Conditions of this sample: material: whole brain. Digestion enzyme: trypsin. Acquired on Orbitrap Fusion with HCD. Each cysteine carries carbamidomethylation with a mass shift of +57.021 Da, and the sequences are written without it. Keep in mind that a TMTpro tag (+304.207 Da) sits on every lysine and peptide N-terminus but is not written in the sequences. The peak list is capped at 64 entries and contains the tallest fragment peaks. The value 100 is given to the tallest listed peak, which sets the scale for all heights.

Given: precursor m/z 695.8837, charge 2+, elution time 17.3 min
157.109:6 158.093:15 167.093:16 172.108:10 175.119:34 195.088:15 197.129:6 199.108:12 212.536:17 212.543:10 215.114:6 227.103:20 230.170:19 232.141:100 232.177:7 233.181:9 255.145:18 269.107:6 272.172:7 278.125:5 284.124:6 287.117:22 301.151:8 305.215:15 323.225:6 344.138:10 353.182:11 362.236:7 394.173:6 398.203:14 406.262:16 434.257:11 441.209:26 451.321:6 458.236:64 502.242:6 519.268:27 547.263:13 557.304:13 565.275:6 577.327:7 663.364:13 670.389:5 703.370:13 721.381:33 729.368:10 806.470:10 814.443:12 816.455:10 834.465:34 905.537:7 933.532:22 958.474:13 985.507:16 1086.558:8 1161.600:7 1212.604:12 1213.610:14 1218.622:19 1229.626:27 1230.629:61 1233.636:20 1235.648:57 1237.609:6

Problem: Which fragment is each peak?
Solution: y1 +R (175.119) | y2 +G (232.141) | y4 +PE (458.236) | y5 +V (557.304) | y6 +L (670.389) | y8 +GS (814.443) | y10 +GN (985.507) | b1 +T (406.262) | b3 +GN (577.327) | b5 +GS (721.381) | b6 +L (834.465) | b7 +V (933.532) | y1-H2O (157.109) | y1-NH3 (158.093) | y2-NH3 (215.114) | y4-NH3 (441.209) | b5-H2O (703.370) | b6-H2O (816.455) | a6 (806.470) | a7 (905.537) | internal-PEG (284.124) | cleaved tag (305.215)

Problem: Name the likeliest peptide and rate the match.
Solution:
1. TGNGSLVPEGR (99%)

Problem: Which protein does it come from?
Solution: Calcium/calmodulin-dependent protein kinase II gamma E-subunit (P70621), residues 32 to 42 (not unique: other genes encoding it, 1).

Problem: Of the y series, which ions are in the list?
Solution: y1, y2, y4, y5, y6, y8 and y10.